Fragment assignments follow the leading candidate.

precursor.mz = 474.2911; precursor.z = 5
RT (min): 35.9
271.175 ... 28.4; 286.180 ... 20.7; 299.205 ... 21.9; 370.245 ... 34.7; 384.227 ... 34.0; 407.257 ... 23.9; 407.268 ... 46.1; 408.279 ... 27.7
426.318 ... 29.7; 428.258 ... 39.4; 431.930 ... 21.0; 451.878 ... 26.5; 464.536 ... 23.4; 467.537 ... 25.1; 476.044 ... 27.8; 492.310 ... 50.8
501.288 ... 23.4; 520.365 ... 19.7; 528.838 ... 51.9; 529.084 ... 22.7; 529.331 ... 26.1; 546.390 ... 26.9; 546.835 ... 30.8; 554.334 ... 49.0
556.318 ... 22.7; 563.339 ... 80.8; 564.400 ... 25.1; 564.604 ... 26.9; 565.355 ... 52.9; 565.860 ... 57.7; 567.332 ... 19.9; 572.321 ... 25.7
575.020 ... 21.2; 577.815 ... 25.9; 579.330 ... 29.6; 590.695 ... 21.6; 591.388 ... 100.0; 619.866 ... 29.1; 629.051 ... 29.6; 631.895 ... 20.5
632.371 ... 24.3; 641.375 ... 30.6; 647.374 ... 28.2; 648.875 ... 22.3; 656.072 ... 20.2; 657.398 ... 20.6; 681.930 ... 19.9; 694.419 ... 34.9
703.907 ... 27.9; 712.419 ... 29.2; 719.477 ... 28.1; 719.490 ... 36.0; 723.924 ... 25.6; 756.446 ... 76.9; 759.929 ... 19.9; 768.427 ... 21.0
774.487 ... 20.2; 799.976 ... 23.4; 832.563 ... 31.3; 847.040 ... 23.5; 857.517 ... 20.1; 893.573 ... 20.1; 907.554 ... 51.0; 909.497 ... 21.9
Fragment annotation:
int(AAK) 271.175
int(ALT) 286.180
int(AAKV) 370.245
b4 384.227
y3 407.268
y7-17^2+ 408.279
b6 554.334
y10^2+ 565.355
y10^2+ isotope 565.860
y5 591.388
b12^2+ 619.866
y17^3+ 629.051
b14^2+ 703.907
y6 719.477
b15-17^2+ 759.929
b15^2+ 768.427
y7 832.563
y16^2+ 907.554
Plausible peptides:
1. [Acetyl]-AAAKVALTKRADPAELKAIFLK (confidence 90%)
Mods: acetylation on the N-terminus | Precursor error: +6.0 ppm | Precursor neutral mass: 2366.419 Da | Order taken from the database: A1-K4, L7-D12, P13-A14, A18-I19, F20-K22

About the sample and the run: The sample derives from Mus musculus. Was there a digestion step? No, the peptides were measured without protease treatment. Mass spectrometer used: timsTOF HT.